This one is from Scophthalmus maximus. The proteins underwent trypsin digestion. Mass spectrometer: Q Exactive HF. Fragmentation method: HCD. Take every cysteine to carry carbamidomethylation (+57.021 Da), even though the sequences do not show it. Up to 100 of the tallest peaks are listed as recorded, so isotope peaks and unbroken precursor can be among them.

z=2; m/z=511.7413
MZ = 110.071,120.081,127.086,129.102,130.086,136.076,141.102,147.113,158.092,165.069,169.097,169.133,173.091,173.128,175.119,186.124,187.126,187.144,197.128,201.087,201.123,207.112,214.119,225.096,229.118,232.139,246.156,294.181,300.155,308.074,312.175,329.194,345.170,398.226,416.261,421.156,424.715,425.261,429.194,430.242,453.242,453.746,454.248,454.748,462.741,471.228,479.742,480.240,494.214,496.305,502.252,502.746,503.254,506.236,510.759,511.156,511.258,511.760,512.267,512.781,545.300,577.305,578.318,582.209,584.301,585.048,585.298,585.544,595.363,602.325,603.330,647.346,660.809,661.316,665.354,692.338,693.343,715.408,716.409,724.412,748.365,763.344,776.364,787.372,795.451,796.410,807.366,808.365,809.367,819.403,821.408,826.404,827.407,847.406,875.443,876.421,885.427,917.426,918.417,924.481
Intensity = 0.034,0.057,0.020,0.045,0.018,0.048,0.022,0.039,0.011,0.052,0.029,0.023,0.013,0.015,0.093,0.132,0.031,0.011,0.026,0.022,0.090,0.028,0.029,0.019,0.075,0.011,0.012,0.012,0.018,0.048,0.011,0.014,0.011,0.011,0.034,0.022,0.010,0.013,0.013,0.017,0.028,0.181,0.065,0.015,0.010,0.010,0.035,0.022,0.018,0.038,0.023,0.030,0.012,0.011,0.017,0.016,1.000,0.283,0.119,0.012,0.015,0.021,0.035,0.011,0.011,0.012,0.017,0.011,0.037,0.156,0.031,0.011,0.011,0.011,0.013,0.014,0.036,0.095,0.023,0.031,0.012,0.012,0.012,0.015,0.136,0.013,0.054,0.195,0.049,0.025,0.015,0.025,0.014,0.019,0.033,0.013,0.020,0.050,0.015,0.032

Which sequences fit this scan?
M[+15.9949]CLGEGLAR (confidence 0.99)

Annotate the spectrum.
y1 +R (175.119), y2 +A (246.156), y4 +GL (416.261), y5 +E (545.300), y6 +G (602.325), y7 +L (715.408), y8 +C (875.443), b2 +M[+15.9949]C (308.074), b3 +L (421.156), y1-NH3 (158.092), y6-NH3 (585.298), precursor-CH4SO++ (479.742), precursor-CH4SO++ isotope (480.240), y6 isotope (603.330), y7 isotope (716.409)
Likely interfering peptide: NVDDFTGPR [z=2] - b2 (214.119), y3 (329.194), y4 (430.242), y5 (577.305), y6 (692.338), y7 (807.366)